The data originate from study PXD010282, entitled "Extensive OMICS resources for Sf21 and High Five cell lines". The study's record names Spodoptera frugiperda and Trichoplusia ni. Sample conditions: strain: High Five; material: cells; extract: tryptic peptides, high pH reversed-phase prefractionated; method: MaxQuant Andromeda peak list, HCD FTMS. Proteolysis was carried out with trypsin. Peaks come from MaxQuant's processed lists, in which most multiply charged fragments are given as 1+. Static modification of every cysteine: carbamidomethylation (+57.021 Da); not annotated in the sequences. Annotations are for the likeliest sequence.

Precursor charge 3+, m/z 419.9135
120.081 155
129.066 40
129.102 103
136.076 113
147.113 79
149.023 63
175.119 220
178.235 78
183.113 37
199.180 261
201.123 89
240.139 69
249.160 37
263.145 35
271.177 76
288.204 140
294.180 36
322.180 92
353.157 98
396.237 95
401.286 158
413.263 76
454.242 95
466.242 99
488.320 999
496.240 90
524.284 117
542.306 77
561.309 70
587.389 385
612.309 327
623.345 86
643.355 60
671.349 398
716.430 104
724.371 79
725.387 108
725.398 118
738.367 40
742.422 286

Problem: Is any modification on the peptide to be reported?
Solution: Nope.

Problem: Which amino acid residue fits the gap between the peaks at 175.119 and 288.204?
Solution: The separation is 113.085, consistent with leucine or isoleucine (L/I) at residue mass 113.084.

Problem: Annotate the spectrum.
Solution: y1 175.119; SL-18 internal 183.113; SL internal 201.123; b4-17(2+) 263.145; y2-17 271.177; y2 288.204; b3-17 396.237; y3 401.286; b3 413.263; y4 488.320; b4 542.306; y5 587.389; a5 643.355; b5 671.349; y6 716.430

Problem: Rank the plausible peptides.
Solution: RKQEEVSLLR - very strong